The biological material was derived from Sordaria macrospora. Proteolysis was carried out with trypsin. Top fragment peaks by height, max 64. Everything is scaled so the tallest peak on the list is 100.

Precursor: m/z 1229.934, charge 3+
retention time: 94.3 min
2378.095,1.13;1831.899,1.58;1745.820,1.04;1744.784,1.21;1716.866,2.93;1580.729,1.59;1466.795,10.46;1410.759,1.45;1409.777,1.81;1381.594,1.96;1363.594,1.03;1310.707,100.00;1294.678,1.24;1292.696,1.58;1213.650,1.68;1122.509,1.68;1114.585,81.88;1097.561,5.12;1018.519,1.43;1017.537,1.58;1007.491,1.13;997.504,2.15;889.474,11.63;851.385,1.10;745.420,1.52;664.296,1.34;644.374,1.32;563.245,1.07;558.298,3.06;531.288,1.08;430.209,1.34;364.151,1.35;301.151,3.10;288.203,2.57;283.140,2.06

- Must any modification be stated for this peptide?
  Nope.

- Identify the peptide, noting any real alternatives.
  AQTFDTWSDSELKAYLDSYGVPVPQGSTLNELR
Assignment confidence: confident

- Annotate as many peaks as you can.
  y2 +LR 288.20, y4 +NE 531.29, y5 +L 644.37, y6 +T 745.42, y8 +GS 889.47, y9 +Q 1017.54, y10 +P 1114.59, y11 +V 1213.65, y12 +P 1310.71, y13 +V 1409.78, y14 +G 1466.80, y17 +DSY 1831.90, b3 +AQT 301.15, b5 +FD 563.25, b6 +T 664.30, b12 1381.59, b14 +KA 1580.73, b21 2378.10, y10-NH3 1097.56, y12-H2O 1292.70, b3-H2O 283.14, b4-H2O 430.21, b12-H2O 1363.59, internal TFD 364.15

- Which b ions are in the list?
  b3, b5, b6, b12, b14 and b21.

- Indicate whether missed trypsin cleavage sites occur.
  The number of missed sites is 1: after K13.